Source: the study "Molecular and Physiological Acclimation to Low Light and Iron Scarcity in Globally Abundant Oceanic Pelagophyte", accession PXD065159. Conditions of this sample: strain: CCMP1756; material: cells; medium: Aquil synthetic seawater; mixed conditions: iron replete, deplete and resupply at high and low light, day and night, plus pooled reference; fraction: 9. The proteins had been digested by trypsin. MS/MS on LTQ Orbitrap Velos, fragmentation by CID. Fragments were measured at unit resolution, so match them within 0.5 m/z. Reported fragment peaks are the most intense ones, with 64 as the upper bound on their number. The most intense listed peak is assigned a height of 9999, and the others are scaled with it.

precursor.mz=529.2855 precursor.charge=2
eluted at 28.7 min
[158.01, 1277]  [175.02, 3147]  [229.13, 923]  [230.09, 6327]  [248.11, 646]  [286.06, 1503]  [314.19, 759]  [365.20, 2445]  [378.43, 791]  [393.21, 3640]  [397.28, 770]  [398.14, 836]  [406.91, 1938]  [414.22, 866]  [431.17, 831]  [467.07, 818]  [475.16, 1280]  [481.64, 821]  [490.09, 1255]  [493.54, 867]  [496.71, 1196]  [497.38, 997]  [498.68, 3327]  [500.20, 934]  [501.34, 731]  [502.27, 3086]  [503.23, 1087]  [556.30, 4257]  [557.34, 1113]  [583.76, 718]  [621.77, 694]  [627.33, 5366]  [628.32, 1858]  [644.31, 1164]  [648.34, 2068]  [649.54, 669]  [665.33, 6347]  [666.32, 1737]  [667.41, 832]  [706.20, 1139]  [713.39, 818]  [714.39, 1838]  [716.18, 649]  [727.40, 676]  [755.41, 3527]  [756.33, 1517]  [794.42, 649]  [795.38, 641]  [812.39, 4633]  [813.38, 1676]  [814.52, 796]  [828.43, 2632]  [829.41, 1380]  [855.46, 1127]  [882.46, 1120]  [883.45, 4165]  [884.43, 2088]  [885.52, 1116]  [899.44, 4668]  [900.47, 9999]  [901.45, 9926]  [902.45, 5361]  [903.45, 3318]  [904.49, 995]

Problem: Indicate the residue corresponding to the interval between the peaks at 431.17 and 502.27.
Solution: The peaks are 71.10 apart, matching alanine (A) with residue mass 71.04.

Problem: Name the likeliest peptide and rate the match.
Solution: [TMT6plex]-YYAQGAR (near certain)

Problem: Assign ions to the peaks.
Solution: 175.02 -> y1; 431.17 -> y4; 502.27 -> y5; 665.33 -> y6; 393.21 -> b1; 556.30 -> b2; 627.33 -> b3; 755.41 -> b4; 812.39 -> b5; 883.45 -> b6; 229.13 -> y2-17; 414.22 -> y4-17; 648.34 -> y6-17; 794.42 -> b5-18; 365.20 -> a1; 727.40 -> a4; 855.46 -> a6; 503.23 -> y5+i; 557.34 -> b2+i; 628.32 -> b3+i; 666.32 -> y6+i; 756.33 -> b4+i; 813.38 -> b5+i; 884.43 -> b6+i

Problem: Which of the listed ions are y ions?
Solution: y1, y4, y5 and y6.

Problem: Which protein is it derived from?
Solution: Fructose-bisphosphate aldolase (PECAL_1P30670, A0A8J2S7Y7), residues 133 to 139.

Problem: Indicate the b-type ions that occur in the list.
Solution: b1, b2, b3, b4, b5 and b6.